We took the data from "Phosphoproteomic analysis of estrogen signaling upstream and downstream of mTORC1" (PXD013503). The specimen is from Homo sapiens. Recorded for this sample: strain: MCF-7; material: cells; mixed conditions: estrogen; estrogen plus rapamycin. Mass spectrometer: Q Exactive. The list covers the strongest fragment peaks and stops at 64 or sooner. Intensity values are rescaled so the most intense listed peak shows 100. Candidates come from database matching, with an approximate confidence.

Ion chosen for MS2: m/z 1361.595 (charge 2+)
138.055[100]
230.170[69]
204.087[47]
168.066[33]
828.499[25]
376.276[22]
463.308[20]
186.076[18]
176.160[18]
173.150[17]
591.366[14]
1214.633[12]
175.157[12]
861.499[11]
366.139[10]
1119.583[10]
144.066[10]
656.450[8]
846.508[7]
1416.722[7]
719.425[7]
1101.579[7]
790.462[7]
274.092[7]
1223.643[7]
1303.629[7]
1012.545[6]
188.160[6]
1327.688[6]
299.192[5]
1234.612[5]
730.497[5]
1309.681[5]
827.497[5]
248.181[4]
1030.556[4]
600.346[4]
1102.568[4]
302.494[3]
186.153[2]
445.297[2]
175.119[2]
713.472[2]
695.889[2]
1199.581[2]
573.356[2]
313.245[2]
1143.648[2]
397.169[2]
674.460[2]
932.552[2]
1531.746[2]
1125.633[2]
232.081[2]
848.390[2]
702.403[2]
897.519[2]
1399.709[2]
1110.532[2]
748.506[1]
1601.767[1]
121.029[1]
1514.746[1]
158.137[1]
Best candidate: [TMT6plex]-S[Phospho]K[TMT6plex]GDS[Phospho]DIS[Phospho]DEEAAQQSK[TMT6plex]
Conf.: 0.99
Elemental formula: C94[13C]12H178N24[15N]3O49P3; Theoretical neutral mass: 2721.1793 Da; From protein: Zinc finger CCCH domain-containing protein 13 (ZC3H13, Q5T200); Position in protein: 1010-1026
Fragment ions:
- whole tag, 230.17
- y1, 376.28
- b1, 397.17
- y2-H2O, 445.30
- y2, 463.31
- y3-H2O, 573.36
- y3, 591.37
- b2-H3PO4, 656.45
- y4-NH3, 702.40
- b3-H3PO4, 713.47
- y4, 719.43
- y5, 790.46
- b4-H3PO4, 828.50
- y6, 861.50
- y8-H2O, 1101.58
- y8-NH3, 1102.57
- b6-H3PO4, 1110.53
- y8, 1119.58
- y9, 1234.61
- y10-H3PO4, 1303.63
- y11-H3PO4, 1416.72
- y12-H3PO4, 1531.75